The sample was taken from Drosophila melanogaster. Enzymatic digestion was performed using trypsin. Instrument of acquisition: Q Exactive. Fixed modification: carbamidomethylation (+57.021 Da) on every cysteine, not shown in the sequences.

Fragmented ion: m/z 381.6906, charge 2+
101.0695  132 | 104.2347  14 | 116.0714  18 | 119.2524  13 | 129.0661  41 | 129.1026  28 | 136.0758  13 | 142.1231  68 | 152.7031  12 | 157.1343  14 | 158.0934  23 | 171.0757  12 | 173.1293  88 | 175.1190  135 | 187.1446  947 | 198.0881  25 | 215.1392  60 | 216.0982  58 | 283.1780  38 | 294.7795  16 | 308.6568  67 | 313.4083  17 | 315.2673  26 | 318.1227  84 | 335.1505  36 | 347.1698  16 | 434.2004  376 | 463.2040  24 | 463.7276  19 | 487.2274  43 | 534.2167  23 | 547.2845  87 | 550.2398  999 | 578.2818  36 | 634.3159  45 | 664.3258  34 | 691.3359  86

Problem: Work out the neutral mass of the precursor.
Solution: Using (m/z − 1.00728) × 2, the mass is 761.367 Da.

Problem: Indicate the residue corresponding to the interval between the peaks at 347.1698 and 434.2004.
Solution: The match is serine (S): gap 87.0306, residue mass 87.0320.

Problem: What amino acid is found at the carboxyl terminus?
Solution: R = arginine.

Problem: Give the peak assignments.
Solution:
y1 175.12
y3 347.17
y4 434.20
y5 547.28
y6 634.32
y7 691.34
b2 129.07
b3 216.10
y1-NH3 158.09
y6-H2O(2+) 308.66
b3-H2O 198.09
a2 101.07

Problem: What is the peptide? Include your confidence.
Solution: AGSISGDR 0.99

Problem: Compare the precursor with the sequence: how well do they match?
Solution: The calculated m/z comes out at 381.6907, for an error of -0.2 ppm.